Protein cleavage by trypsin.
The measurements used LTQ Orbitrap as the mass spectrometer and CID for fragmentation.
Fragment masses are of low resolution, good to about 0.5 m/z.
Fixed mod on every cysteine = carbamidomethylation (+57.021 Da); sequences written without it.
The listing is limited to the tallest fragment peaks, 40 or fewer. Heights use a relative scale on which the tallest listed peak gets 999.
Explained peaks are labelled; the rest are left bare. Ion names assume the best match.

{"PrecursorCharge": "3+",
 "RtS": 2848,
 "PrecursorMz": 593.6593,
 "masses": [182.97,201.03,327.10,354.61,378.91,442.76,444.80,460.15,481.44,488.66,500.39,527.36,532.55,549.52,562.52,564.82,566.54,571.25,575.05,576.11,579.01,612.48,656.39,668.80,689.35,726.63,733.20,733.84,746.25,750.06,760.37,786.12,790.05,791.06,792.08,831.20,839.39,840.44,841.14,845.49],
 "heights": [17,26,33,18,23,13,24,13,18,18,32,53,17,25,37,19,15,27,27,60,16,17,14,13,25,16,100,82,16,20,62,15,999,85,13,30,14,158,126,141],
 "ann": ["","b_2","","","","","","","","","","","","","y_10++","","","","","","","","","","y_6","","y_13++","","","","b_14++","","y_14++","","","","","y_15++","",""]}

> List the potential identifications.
{"VTLDNLFSSLKDGELK": "firm, 99%"}

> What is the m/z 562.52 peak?
Assignment for m/z 562.52: y_10++, i.e. the last 10 residues (FSSLKDGELK), charge 2+.

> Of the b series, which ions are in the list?
b2 and b14.

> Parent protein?
Translation initiation factor IF-2 (infB, A0A2T5IKA0), residues 602 to 617.